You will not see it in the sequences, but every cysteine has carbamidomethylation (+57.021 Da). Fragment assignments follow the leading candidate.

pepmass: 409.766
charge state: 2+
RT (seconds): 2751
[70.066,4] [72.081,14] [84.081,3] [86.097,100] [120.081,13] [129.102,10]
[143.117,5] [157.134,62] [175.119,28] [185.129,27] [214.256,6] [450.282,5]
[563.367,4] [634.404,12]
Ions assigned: 175.119 y1 +R, 450.282 y3 +FK, 563.367 y4 +L, 634.404 y5 +A, 185.129 b2 +AI, 157.134 a2, 84.081 imm. K-17, 86.097 imm. L/I, 120.081 imm. F
Candidates, best first:
#1 AIALFKR | 50%
#2 ALALFKR | 50%
The I/L forms fit the peaks equally well.

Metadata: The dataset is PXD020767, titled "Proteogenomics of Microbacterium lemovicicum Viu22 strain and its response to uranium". The sample is from Microbacterium sp. LEw-1055. Protease for the digest: trypsin. The instrument was Q Exactive HF.